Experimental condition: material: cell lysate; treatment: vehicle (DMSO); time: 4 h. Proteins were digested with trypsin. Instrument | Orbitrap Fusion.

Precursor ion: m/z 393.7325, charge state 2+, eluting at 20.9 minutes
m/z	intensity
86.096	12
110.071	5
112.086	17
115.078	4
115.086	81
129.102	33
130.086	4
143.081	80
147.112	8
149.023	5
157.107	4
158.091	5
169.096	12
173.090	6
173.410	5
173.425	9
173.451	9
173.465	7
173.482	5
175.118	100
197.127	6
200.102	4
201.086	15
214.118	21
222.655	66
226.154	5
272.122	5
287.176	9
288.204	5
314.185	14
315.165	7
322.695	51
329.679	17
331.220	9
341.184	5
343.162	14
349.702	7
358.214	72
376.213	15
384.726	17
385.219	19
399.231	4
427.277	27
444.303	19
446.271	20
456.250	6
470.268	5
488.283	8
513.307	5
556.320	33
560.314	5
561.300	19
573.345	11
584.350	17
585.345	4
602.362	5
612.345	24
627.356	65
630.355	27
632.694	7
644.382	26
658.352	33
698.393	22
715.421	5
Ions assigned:
y1: 175.12
y2: 331.22
y3: 444.30
y4: 573.35
y4^2: 287.18
y5: 644.38
y5^2: 322.70
y6: 715.42
y6^2: 358.21
b2: 143.08
b3: 214.12
b4: 343.16
b5: 456.25
b6: 612.35
y1-18: 157.11
y1-17: 158.09
y3-17: 427.28
y4-17: 556.32
y5-17: 627.36
y5-17^2: 314.19
y6-17: 698.39
y6-17^2: 349.70
a2: 115.09
a4: 315.17
a6: 584.35
precursor-18^2: 384.73
precursor-17^2: 385.22
internal-AE-28: 173.09
internal-AE: 201.09
internal-AAE: 272.12
internal-EIR: 399.23
internal-AEIR: 470.27
L/I immonium: 86.10
R-17 immonium: 112.09
Putative peptide: AAAEIRR
Confidence in the match: 0.99
Could also be: none in contention
PTMs: none
Formula: C32H59N13O10
Calculated monoisotopic mass: 785.4508 Da
Precursor error: -0.4 ppm
Share of listed intensity explained: 70%
Bond coverage: 6 of 6
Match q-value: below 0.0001
Observed mass: 785.450 Da
Order taken from the database: none